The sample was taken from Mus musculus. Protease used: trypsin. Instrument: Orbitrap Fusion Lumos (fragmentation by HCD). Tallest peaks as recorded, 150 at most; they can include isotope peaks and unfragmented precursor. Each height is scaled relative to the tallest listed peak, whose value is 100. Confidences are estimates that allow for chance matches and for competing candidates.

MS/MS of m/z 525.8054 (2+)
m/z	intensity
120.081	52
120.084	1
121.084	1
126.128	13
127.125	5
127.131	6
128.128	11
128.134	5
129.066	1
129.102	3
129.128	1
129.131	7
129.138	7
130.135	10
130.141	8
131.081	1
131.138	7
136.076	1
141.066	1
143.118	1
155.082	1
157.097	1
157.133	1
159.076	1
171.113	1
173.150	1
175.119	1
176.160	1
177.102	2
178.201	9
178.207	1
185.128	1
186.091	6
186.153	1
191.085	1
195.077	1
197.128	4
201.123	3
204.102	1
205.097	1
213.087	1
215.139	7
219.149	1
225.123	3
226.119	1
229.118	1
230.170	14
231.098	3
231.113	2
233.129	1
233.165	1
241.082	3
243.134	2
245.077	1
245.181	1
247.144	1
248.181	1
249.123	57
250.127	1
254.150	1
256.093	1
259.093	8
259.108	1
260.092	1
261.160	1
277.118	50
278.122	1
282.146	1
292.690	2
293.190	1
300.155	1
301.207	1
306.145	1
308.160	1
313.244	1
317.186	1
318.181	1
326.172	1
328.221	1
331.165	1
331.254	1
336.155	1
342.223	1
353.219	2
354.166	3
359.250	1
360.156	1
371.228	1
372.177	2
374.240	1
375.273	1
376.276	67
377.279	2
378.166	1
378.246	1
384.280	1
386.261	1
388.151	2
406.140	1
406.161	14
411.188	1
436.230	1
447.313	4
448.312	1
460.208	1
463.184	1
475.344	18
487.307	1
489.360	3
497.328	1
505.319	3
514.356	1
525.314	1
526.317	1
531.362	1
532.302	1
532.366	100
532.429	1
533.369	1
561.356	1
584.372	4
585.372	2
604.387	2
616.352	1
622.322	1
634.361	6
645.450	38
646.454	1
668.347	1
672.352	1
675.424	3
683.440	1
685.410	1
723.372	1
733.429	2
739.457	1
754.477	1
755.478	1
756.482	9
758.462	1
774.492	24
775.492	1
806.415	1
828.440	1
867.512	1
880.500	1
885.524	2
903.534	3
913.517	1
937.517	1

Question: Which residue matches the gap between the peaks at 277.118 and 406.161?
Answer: The separation is 129.043, consistent with glutamate (E) at residue mass 129.043.

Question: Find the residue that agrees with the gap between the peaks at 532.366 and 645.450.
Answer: The residue mass of leucine or isoleucine (L/I) is 113.084, which matches the gap of 113.084.

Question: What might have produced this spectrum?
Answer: FEELGVK[TMT6plex] 0.99

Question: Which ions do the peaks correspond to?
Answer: 376.276: y1 | 475.344: y2 | 532.366: y3 | 645.450: y4 | 774.492: y5 | 903.534: y6 | 277.118: b2 | 406.161: b3 | 359.250: y1-17 | 514.356: y3-18 | 756.482: y5-18 | 885.524: y6-18 | 259.108: b2-18 | 388.151: b3-18 | 249.123: a2 | 378.166: a3 | 129.102: int(GV-28) | 143.118: int(LG-28) | 157.097: int(GV) | 171.113: int(LG) | 215.139: int(EL-28) | 225.123: int(EL-18) | 231.098: int(EE-28) | 241.082: int(EE-18) | 243.134: int(EL) | 259.093: int(EE) | 282.146: int(ELG-18) | 300.155: int(ELG) | 354.166: int(EEL-18) | 372.177: int(EEL) | 120.081: imm. F | 230.170: tag ion | 126.128: reporter | 127.125: reporter | 127.131: reporter | 128.128: reporter | 128.134: reporter | 129.128: reporter | 129.131: reporter | 129.138: reporter | 130.135: reporter | 130.141: reporter | 131.138: reporter | 121.084: imm. F isotope | 250.127: a2 isotope | 278.122: b2 isotope | 377.279: y1 isotope | 533.369: y3 isotope | 646.454: y4 isotope | 775.492: y5 isotope

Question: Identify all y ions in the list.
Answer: y1, y2, y3, y4, y5 and y6.

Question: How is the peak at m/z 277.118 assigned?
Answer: The peak at m/z 277.118 is assigned to b2, which represents the first 2 residues (FE), charge 1+.

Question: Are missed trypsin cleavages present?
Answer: It has none.

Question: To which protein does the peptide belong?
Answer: Lactoylglutathione lyase (Glo1, Q9CPU0), residues 142 to 148.